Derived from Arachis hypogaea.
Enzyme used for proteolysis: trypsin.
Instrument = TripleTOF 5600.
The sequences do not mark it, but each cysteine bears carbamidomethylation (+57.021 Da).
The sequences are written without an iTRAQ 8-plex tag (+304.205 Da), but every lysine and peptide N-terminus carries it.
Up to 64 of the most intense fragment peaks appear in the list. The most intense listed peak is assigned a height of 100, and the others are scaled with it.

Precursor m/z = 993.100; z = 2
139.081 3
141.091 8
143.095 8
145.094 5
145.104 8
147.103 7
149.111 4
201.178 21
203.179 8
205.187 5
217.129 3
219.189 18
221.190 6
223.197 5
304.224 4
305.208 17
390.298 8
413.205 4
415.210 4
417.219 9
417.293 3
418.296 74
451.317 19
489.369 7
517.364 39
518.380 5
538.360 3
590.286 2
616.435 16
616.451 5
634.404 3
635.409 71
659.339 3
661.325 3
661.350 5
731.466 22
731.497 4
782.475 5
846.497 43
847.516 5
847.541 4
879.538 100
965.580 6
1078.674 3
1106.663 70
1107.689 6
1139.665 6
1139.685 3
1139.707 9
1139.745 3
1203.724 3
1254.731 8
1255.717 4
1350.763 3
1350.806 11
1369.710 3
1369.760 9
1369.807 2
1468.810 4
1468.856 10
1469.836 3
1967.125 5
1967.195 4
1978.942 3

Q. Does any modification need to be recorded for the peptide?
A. No modification to report.

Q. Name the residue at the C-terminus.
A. Residue: lysine (K).

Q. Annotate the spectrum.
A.
879.54	y5
418.30	b1
635.41	y3
1106.66	b7
846.50	b5
517.36	b2
731.47	b4
451.32	y1
616.44	b3
1254.73	y8
390.30	a1
489.37	a2
782.48	y4
1468.81	y10
1350.76	b9
1369.71	y9
538.36	y2
1139.69	y7

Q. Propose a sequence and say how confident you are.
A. LVVDDFLPFPSK [99%]

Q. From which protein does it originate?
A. UTP--glucose-1-phosphate uridylyltransferase (Ahy_A03g011249, A0A445DQ58), residues 174 to 185 (not unique: other genes encoding it, 2).

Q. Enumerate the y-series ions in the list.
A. y1, y2, y3, y4, y5, y7, y8, y9 and y10.

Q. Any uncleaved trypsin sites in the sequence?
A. No missed cleavages.